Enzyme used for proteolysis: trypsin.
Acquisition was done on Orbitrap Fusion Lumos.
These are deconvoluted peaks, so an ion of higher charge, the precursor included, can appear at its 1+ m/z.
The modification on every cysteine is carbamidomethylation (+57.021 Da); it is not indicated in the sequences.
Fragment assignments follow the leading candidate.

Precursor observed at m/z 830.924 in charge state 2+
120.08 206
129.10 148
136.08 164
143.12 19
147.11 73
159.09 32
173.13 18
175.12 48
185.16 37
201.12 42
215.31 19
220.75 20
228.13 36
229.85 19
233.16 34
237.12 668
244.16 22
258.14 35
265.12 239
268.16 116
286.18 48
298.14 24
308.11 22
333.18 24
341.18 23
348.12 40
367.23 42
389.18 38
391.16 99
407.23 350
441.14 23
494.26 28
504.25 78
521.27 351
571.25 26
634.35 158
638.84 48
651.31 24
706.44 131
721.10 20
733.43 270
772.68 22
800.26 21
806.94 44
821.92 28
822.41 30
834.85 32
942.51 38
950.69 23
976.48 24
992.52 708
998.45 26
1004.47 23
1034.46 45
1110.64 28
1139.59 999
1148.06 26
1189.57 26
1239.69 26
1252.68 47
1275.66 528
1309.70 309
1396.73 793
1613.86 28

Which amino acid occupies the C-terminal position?
Lysine [K].

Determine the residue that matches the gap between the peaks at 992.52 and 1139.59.
The difference is 147.07, which corresponds to phenylalanine (F), residue mass 147.07.

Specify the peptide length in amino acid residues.
Its length is 14 residues.

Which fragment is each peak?
| m/z | ion |
|---|---|
| 147.11 | y1 |
| 407.23 | y3 |
| 521.27 | y4 |
| 634.35 | y5 |
| 733.43 | y6 |
| 992.52 | y8 |
| 1139.59 | y9 |
| 1252.68 | y10 |
| 1309.70 | y11 |
| 1396.73 | y12 |
| 265.12 | b2 |
| 129.10 | y1-H2O |
| 391.16 | b4-H2O |
| 504.25 | b5-H2O |
| 651.31 | b6-H2O |
| 237.12 | a2 |
| 821.92 | parent-H2O^2 |
| 822.41 | parent-NH3^2 |
| 228.13 | int. IN |
| 258.14 | int. SGL |
| 308.11 | int. FC |
| 120.08 | F immonium |
| 136.08 | Y immonium |

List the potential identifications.
TYSGLFCVVINPYK 0.99

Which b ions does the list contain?
b2.

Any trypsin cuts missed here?
No, none.

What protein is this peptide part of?
Myosin-10 (Myh10, Q61879), residues 116 to 129 (other genes whose proteins hold it: 2).